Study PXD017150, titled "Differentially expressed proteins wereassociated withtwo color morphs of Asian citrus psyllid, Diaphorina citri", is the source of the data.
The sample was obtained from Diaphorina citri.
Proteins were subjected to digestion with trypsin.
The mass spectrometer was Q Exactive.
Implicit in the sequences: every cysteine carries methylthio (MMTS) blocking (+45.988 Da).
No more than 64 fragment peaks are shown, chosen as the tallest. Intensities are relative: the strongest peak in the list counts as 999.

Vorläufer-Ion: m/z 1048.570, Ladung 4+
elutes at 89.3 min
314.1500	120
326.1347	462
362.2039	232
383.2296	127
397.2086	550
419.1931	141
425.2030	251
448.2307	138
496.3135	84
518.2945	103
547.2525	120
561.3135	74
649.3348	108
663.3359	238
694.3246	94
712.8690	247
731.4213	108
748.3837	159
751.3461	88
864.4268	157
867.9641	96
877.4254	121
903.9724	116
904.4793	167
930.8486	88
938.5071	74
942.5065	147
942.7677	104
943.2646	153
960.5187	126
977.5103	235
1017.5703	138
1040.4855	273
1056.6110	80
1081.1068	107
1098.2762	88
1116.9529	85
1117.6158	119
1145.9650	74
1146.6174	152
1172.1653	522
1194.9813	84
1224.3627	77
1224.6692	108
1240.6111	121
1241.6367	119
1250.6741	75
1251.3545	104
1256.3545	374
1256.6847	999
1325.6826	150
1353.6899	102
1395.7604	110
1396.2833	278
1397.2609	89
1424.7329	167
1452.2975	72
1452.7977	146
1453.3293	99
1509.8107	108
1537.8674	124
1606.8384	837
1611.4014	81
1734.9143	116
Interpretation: [Gln->pyro-Glu]-QVDVPSFSGAFGILPNHVPTLAILKPGVITVYETEGVSQK - 90%
Chemical formula: C194H304N46O57
Theoretical neutral mass: 4190.2303 Da
Share of listed intensity explained: 59%
Bond coverage: 17 of 39
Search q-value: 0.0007
Source protein: ATP synthase F(1) complex subunit delta, mitochondrial (LOC103511460, A0A1S3D4R1)
Neutral mass: 4190.251 Da
Assignments:
314.1500	120 = ?
326.1347	462 = b3
362.2039	232 = y3
383.2296	127 = internal PTLA
397.2086	550 = a4
419.1931	141 = internal PSFS
425.2030	251 = b4
448.2307	138 = internal PNHV
496.3135	84 = internal PTLAI
518.2945	103 = y5
547.2525	120 = internal PSFSGA
561.3135	74 = ?
649.3348	108 = ?
663.3359	238 = ?
694.3246	94 = ?
712.8690	247 = ?
731.4213	108 = ?
748.3837	159 = y7
751.3461	88 = ?
864.4268	157 = ?
867.9641	96 = y16++
877.4254	121 = y8
903.9724	116 = ?
904.4793	167 = ?
930.8486	88 = y26+++
938.5071	74 = ?
942.5065	147 = ?
942.7677	104 = ?
943.2646	153 = ?
960.5187	126 = ?
977.5103	235 = ?
1017.5703	138 = ?
1040.4855	273 = y9
1056.6110	80 = ?
1081.1068	107 = ?
1098.2762	88 = ?
1116.9529	85 = y32+++
1117.6158	119 = ?
1145.9650	74 = y33+++
1146.6174	152 = ?
1172.1653	522 = y22++
1194.9813	84 = y34+++
1224.3627	77 = ?
1224.6692	108 = ?
1240.6111	121 = y11
1241.6367	119 = ?
1250.6741	75 = ?
1251.3545	104 = ?
1256.3545	374 = y36+++
1256.6847	999 = y36+++ isotope
1325.6826	150 = ?
1353.6899	102 = y12
1395.7604	110 = y26++
1396.2833	278 = ?
1397.2609	89 = ?
1424.7329	167 = ?
1452.2975	72 = y27++
1452.7977	146 = y27++ isotope
1453.3293	99 = ?
1509.8107	108 = ?
1537.8674	124 = ?
1606.8384	837 = y15
1611.4014	81 = ?
1734.9143	116 = y16